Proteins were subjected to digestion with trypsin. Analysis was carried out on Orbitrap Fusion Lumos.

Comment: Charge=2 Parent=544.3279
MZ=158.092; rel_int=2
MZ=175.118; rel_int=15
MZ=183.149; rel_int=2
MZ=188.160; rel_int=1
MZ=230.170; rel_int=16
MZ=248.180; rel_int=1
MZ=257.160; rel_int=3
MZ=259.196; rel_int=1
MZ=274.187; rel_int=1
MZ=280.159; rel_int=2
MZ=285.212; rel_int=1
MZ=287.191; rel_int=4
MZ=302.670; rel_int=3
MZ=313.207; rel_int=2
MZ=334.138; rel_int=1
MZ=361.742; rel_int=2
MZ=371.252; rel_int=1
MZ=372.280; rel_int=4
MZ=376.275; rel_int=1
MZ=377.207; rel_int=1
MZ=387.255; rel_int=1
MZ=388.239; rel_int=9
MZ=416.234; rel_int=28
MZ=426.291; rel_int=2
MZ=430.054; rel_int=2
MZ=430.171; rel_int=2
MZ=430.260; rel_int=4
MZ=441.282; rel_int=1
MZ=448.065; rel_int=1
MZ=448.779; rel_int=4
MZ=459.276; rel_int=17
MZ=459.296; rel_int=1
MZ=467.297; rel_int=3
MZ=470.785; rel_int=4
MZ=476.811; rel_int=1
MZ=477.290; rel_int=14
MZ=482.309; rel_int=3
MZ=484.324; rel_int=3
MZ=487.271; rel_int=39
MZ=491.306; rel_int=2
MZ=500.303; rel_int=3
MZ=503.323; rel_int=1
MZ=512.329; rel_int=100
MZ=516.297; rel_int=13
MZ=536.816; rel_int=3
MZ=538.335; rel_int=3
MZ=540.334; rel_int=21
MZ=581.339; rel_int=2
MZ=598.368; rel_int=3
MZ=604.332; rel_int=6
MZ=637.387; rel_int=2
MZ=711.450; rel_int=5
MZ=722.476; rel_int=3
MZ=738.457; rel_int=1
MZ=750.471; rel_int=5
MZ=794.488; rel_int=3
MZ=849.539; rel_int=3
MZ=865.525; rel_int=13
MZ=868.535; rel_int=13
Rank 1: (+229.16)-M(+15.99)LNPIVR
Probability: 0.90
Chemical formula: C45[13C]4H87N12[15N]O12S | Precursor mass error: -0.9 ppm | Explained intensity: 47% | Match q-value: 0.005 | Neutral mass: 1086.641 Da | Residues whose order the peaks leave open: P4-I5
Peak labels: 175.118 = y1+ +R; 274.187 = y2+ +V; 484.324 = y4+ +PI; 598.368 = y5+ +N; 711.450 = y6+ +L; 377.207 = b1+ +(+229.16)-M(+15.99); 604.332 = b3+ +LN; 158.092 = y1-NH3+; 257.160 = y2-NH3+; 467.297 = y4-NH3+; 581.339 = y5-NH3+; 426.291 = b2-CH4SO+; 540.334 = b3-CH4SO+; 637.387 = b4-CH4SO+; 750.471 = b5-CH4SO+; 849.539 = b6-CH4SO+; 512.329 = parent-CH4SO++; 230.170 = cleaved tag